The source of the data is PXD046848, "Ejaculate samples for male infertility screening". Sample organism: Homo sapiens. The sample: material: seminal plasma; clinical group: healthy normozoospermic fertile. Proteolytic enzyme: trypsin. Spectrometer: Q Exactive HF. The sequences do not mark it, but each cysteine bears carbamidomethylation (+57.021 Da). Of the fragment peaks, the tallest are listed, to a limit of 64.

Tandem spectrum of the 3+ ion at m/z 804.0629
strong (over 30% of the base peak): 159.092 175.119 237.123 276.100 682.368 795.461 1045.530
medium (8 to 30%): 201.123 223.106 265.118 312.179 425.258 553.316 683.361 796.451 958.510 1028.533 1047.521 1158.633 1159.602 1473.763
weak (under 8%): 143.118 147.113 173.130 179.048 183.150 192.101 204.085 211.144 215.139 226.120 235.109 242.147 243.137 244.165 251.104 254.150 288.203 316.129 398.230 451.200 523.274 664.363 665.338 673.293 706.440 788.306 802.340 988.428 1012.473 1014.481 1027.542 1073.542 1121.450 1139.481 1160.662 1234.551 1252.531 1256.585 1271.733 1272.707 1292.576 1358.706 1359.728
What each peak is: y1 +R at 175.119, y2 +H at 312.179, y3 +I at 425.258, y4 +Q at 553.316, y5 +E at 682.368, y6 +L at 795.461, y6(2+) at 398.230, y7 +Y at 958.510, y8 +S at 1045.530, y8(2+) at 523.274, y9 +I at 1158.633, y10 +L at 1271.733, y12 +N(deam)S at 1473.763, y17(2+) at 1073.542, b2 +TY at 265.118, b3 +W at 451.200, b9 at 1139.481, b10 +L at 1252.531, y5-H2O at 664.363, y5-NH3 at 665.338, y8-H2O at 1027.542, y8-NH3 at 1028.533, b9-H2O at 1121.450, b10-H2O at 1234.551, a2 at 237.123, int SL-CO at 173.130, int SL at 201.123, int LE-CO at 215.139, int SY-CO at 223.106, int LE at 243.137, int SY at 251.104, int WE at 316.129, immonium W at 159.092
Possible identities:
#1 TYWEDNKN(deam)SLISYLEQIHR: likely, 75%
#2 something else: long shot, 25%
Neutral mass: 2409.167 Da